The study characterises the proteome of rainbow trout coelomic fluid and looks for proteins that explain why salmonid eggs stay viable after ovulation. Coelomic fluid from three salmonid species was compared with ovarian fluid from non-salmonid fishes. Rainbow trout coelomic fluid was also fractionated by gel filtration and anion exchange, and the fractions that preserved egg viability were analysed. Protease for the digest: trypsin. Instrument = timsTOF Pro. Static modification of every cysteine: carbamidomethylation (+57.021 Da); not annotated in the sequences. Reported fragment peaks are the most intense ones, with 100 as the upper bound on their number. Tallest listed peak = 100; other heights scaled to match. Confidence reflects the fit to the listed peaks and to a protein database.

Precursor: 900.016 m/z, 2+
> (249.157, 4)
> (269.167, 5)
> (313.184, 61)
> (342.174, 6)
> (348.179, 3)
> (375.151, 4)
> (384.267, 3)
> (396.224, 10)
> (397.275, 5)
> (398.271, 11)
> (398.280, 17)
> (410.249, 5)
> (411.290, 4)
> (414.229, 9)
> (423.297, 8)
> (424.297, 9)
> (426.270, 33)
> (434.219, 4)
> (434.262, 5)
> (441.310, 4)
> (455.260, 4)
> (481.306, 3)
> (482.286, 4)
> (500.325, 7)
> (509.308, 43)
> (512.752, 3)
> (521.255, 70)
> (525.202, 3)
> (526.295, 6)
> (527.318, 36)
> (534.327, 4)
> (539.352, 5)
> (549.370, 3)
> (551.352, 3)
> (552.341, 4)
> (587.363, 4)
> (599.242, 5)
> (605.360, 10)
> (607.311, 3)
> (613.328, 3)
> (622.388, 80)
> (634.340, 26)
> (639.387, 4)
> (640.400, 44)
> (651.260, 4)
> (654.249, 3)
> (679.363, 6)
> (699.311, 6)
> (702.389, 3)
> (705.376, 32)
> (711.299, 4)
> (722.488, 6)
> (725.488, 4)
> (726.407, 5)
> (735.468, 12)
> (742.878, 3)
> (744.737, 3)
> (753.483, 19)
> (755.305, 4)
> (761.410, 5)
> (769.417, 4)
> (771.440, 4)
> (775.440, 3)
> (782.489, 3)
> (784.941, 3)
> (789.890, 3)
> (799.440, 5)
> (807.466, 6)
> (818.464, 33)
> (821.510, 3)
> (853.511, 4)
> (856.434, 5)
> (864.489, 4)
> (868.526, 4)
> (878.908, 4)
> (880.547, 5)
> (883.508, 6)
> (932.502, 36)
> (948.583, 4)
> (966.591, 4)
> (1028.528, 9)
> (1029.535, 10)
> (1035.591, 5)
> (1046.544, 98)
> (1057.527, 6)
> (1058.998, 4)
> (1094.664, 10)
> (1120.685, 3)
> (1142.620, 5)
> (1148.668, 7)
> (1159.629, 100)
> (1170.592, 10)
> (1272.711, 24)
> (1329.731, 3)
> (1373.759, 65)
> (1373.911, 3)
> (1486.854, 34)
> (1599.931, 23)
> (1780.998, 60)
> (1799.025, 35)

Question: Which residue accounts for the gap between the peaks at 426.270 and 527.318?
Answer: A difference of 101.048 is observed; it matches threonine (T), residue mass 101.048.

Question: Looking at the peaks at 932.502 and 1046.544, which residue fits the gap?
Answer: With a residue mass of 114.043, asparagine (N) matches the gap of 114.042.

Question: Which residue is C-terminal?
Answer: It is lysine (K).

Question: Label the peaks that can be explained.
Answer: {"y_4+": 434.219, "y_5+": 521.255, "y_6+": 634.340, "y_7+": 705.376, "y_8+": 818.464, "y_9+": 932.502, "y_10+": 1046.544, "y_11+": 1159.629, "y_12+": 1272.711, "y_13+": 1373.759, "y_14+": 1486.854, "y_15+": 1599.931, "y_16++": 864.489, "b_3+": 313.184, "b_4+": 426.270, "b_5+": 527.318, "b_6+": 640.400, "b_7+": 753.483, "b_10+": 1094.664, "y_10-H2O+": 1028.528, "b_5-H2O+": 509.308, "b_6-H2O+": 622.388, "b_7-H2O+": 735.468, "b_11-NH3+": 1148.668, "a_7+": 725.488, "precursor+": 1799.025, "internal LNN": 342.174, "internal SEGT": 375.151, "internal ILNN": 455.260, "y_10-H2O+ M+1": 1029.535}

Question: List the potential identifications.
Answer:
* AQLLTILNNLAISEGTK - near certain